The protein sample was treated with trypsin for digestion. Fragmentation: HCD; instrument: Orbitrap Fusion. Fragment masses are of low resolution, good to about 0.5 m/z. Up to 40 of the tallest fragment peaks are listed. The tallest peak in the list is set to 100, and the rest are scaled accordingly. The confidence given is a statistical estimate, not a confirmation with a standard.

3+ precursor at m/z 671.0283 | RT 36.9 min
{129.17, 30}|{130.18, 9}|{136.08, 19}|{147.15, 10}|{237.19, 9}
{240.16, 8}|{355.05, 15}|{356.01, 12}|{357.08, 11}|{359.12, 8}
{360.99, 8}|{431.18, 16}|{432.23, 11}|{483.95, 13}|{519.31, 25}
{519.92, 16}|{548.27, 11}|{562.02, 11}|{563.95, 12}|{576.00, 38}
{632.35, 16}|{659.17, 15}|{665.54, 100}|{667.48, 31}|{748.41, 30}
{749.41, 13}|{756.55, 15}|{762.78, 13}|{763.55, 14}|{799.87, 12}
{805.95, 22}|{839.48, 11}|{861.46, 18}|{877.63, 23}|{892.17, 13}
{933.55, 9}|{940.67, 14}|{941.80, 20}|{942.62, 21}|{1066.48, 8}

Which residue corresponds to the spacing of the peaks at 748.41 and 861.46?
Observed difference: 113.05. Matching residue: leucine or isoleucine (L/I). Residue mass: 113.08.

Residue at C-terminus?
Residue: lysine (K).

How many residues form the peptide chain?
A total of 18 residues.

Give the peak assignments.
y_1 +K (147.15), y_5 (548.27), y_7 +AE (748.41), y_8 +I (861.46), y_14^2 (756.55), y_16^2 +LE (877.63), y_17^2 +E (941.80), b_8^2 (483.95), b_9^2 +A (519.31), b_10^2 +L (576.00), b_11^2 +I (632.35), b_12^2 +A (667.48), y_1-H2O (129.17), b_2-H2O (240.16), y_7 13C (749.41)

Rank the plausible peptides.
KELEVHTEALIAEASKDK
Match confidence: 99%
Runners-up: none

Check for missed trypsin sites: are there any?
After K1 and K16; 2 in total.

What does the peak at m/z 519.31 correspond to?
m/z 519.31 = b_9^2; the first 9 residues (KELEVHTEA), charge 2+.

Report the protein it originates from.
Serine/threonine-protein kinase MRCK alpha (Cdc42bpa, Q3UU96), residues 629 to 646.

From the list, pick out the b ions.
b8, b9, b10, b11 and b12.